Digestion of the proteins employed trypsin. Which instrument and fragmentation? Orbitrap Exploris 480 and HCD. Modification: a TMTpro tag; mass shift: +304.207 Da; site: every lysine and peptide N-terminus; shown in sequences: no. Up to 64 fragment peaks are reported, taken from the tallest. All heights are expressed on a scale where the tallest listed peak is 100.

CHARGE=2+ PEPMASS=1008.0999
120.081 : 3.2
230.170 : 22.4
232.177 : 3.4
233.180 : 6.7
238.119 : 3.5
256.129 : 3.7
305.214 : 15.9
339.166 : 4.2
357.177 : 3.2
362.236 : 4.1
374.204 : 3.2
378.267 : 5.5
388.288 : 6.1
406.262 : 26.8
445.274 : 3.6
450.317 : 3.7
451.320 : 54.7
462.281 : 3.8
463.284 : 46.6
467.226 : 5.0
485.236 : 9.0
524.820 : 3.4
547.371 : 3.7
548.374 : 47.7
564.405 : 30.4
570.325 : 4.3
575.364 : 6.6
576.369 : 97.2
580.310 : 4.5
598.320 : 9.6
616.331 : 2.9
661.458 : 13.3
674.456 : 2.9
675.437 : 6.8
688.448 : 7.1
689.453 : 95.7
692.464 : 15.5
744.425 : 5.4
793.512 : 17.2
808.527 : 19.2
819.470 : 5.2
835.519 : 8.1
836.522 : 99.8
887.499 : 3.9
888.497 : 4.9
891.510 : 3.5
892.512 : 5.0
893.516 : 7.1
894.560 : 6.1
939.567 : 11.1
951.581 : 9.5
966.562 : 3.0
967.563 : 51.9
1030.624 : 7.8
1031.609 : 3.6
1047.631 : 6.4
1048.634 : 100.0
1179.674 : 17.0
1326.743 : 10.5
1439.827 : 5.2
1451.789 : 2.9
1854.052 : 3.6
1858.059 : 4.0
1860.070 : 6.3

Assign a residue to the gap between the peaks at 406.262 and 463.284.
The difference is 57.022, which corresponds to glycine (G), residue mass 57.021.

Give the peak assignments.
451.320 y1 +K; 564.405 y2 +L; 692.464 y3 +Q; 793.512 y4 +T; 894.560 y5 +T; 951.581 y6 +G; 1048.634 y7 +P; 524.820 y7²⁺; 1179.674 y8 +M; 1326.743 y9 +F; 1439.827 y10 +I; 406.262 b1 +T; 463.284 b2 +G; 576.369 b3 +I; 689.453 b4 +I; 836.522 b5 +F; 967.563 b6 +M; 1451.789 b11; 674.456 y3-H2O; 675.437 y3-NH3; 1030.624 y7-H2O; 1031.609 y7-NH3; 445.274 b2-H2O; 378.267 a1; 548.374 a3; 661.458 a4; 808.527 a5; 939.567 a6; 238.119 int(PGT-H2O); 256.129 int(PGT); 357.177 int(PGTT); 485.236 int(PGTTQ); 598.320 int(PGTTQL); 120.081 imm. F; 305.214 tag ion

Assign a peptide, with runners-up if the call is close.
TGIIFMPGTTQLK
Probability correct: 99%

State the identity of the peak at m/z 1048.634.
m/z 1048.634 is labelled y7, which refers to the last 7 residues (PGTTQLK), charge 1+.

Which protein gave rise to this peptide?
Acyl-coenzyme A synthetase ACSM1, mitochondrial (Acsm1, Q91VA0), residues 130 to 142.